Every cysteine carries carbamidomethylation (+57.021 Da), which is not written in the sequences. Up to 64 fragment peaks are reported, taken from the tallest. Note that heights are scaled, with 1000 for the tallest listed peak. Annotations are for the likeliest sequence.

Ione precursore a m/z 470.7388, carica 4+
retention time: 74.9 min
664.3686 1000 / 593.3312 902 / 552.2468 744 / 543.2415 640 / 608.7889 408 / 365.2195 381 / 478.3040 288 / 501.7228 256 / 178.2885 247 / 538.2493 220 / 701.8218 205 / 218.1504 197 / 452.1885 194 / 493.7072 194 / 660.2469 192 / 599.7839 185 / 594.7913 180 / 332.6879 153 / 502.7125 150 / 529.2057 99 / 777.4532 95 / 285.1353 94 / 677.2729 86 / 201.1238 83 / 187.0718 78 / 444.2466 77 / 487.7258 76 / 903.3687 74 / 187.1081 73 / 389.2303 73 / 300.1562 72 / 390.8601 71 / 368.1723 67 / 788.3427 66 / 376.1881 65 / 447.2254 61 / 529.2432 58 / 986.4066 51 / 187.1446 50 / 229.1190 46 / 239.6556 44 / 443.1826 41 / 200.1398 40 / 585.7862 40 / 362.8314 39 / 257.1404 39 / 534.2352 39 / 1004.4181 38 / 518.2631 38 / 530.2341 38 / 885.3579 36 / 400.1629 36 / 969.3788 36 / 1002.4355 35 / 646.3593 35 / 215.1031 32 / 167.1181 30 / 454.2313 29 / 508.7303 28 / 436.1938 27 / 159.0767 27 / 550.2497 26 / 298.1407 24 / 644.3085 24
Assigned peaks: y2 = 218.1504, y3 = 365.2195, y4 = 478.3040, y4^2 = 239.6556, y5 = 593.3312, y6 = 664.3686, y6^2 = 332.6879, y7 = 777.4532, y7^2 = 389.2303, b2 = 285.1353, b3 = 400.1629, b4 = 529.2057, b5 = 660.2469, b6 = 788.3427, b7 = 903.3687, b7^2 = 452.1885, b8 = 1002.4355, b8^2 = 501.7228, b9^2 = 552.2468, b10^2 = 608.7889, b11^2 = 644.3085, b12^2 = 701.8218, y2-H2O = 200.1398, y2-NH3 = 201.1238, y6-H2O = 646.3593, b7-H2O = 885.3579, b7-H2O^2 = 443.1826, b9-H2O^2 = 543.2415, b10-H2O^2 = 599.7839, a2 = 257.1404, int AD-CO = 159.0767, int AD = 187.0718, int DV-CO = 187.1081, int DV = 215.1031, int DL = 229.1190, int IAD = 300.1562, int DLF = 376.1881, int KDVT = 444.2466, int ADLF = 447.2254
Candidate: HFDEMKDVTIADLFAK - high
PTMs: none | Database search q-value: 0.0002 | Protein's organism: Escherichia coli | Measured neutral mass: 1878.926 Da | Order not shown by the fragments: H1-F2, A15-K16

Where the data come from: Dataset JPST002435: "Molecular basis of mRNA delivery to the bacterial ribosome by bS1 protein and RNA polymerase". The material is from Escherichia coli. Conditions of this sample: fraction: peptide SEC fraction 9. The digesting enzyme was trypsin. Fragmentation was carried out by HCD, with Orbitrap Fusion Lumos as the instrument.